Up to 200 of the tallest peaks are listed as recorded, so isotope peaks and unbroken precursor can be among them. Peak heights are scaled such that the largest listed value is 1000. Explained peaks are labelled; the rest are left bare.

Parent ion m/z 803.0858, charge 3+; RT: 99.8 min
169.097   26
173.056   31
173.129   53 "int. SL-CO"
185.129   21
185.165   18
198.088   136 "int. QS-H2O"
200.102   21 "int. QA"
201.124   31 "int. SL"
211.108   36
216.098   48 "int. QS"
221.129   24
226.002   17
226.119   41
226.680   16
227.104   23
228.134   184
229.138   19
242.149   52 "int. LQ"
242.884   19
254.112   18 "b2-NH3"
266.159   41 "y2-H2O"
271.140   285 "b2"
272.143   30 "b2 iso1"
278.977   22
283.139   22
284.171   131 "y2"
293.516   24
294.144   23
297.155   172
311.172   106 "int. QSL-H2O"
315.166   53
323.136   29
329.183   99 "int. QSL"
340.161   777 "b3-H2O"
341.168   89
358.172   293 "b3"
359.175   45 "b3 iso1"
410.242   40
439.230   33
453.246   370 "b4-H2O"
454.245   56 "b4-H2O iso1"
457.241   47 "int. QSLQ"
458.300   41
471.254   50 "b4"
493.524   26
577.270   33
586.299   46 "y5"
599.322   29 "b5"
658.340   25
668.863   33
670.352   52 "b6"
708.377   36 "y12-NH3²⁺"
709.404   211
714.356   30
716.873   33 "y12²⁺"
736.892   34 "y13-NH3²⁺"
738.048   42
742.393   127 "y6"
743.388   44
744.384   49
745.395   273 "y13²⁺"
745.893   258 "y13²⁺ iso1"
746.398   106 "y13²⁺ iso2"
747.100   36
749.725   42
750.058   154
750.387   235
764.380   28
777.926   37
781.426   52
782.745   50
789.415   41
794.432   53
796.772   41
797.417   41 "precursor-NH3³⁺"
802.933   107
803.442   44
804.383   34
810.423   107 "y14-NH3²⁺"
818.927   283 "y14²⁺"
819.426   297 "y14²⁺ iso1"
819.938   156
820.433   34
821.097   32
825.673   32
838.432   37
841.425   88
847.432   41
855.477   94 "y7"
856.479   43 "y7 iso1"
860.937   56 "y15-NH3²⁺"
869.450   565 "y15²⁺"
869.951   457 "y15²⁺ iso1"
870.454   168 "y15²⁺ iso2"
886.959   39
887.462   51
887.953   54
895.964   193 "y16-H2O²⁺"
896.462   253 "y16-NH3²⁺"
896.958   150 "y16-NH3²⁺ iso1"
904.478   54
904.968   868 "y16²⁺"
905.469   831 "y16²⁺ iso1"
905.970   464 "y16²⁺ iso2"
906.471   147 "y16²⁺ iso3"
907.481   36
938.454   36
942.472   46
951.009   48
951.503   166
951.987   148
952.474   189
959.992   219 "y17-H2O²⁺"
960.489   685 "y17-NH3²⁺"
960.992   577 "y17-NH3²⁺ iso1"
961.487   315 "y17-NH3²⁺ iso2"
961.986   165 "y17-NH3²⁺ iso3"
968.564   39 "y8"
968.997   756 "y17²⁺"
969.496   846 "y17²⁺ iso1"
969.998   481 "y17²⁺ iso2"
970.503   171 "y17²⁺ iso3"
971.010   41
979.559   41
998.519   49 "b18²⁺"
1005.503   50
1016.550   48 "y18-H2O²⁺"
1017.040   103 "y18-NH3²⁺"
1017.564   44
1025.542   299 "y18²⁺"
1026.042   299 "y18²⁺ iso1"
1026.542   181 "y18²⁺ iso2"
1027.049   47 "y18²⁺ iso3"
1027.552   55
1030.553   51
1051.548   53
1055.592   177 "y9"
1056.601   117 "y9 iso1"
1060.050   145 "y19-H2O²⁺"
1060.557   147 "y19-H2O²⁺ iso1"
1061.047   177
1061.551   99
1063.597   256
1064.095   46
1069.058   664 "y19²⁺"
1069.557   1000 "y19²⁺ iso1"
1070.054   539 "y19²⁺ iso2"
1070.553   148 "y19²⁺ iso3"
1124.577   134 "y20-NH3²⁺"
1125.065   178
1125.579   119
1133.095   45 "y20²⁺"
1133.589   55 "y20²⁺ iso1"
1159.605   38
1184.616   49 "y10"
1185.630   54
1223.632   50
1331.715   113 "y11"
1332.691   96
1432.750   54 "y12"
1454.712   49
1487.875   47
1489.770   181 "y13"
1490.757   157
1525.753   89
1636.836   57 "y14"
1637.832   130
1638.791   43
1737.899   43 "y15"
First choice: [Carbamyl]-VQSLQATFGTFESILRSSQHK
How sure: 0.99
Theoretical neutral mass: 2406.2292 Da; Bonds covered: 18 of 20; Protein match: Cytoskeleton-associated protein 4 (CKAP4, Q07065); Position in protein: 162-182; Organism: Homo sapiens; Measured neutral mass: 2406.236 Da; Order not fixed by the main ion series: H20-K21

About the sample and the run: The sample was sourced from Homo sapiens. The digest was prepared with trypsin. The spectra were recorded with HCD fragmentation.